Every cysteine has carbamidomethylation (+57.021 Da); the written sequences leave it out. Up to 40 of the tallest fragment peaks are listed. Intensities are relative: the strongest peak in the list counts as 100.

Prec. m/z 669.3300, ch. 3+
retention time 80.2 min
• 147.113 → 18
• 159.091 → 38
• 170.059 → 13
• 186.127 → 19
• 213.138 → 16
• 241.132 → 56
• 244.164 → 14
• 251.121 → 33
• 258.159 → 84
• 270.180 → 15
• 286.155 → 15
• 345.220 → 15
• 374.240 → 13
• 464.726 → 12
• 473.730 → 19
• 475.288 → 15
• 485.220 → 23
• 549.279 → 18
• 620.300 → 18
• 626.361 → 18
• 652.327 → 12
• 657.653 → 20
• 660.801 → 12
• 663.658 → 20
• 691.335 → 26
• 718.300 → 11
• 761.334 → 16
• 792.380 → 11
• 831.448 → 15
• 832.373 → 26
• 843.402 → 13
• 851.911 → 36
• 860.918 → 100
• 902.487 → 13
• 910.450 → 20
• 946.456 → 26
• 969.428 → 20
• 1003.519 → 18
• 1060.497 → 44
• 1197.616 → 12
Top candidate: WVGTNNHGHTAEQVTGGIK
Posterior probability: 90%
Modified residues: none
Monoisotopic mass: 2004.9766 Da
Mass error: -4.2 ppm
Intensity explained: 42%
Bonds covered: 8 of 18
Observed mass: 2004.968 Da
Assigned peaks: 147.11 [y1], 159.09 [immonium W], 258.16 [a2], 286.16 [b2], 374.24 [y4], 475.29 [y5], 663.66 [precursor-NH3³⁺], 831.45 [y8], 851.91 [y17-H2O²⁺], 860.92 [y17²⁺], 902.49 [y9], 910.45 [y18²⁺], 1197.62 [y12]

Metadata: Derived from Homo sapiens. Sample details: material: glioblastoma cell line cells. Precursors were fragmented using HCD.